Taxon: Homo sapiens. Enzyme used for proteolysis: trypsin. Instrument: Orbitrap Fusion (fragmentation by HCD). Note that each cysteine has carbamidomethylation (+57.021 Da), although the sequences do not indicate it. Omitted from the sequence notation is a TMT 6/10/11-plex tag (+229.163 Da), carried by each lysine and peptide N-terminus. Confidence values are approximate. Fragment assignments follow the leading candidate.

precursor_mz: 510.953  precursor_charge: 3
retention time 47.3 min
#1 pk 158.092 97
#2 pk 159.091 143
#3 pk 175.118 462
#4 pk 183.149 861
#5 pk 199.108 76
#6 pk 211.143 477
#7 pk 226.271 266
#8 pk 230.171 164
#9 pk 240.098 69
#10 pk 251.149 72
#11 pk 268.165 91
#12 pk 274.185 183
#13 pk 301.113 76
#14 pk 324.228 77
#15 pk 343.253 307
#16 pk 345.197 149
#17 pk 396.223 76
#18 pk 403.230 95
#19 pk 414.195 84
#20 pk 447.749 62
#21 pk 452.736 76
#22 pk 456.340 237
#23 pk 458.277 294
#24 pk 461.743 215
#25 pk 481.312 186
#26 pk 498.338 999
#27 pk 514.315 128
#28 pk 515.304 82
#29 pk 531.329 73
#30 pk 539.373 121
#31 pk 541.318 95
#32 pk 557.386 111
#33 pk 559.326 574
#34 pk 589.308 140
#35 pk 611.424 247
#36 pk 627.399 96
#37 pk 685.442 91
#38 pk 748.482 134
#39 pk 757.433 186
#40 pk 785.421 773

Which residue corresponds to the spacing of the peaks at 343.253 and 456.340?
That is a gap of 113.087, so it matches leucine or isoleucine (L/I) (residue mass 113.084).

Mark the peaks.
- 175.118: y1 +R
- 274.185: y2 +V
- 403.230: y3 +E
- 589.308: y4 +W
- 343.253: b1 +L
- 456.340: b2 +L
- 557.386: b3 +T
- 685.442: b4 +Q
- 158.092: y1-NH3
- 539.373: b3-H2O
- 159.091: imm(W)
- 230.171: intact tag

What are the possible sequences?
{"LLTQEQWEVR": "99%"}

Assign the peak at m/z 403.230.
The signal at m/z 403.230 corresponds to y3, namely the last 3 residues (EVR), charge 1+.

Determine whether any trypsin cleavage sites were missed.
The peptide contains none.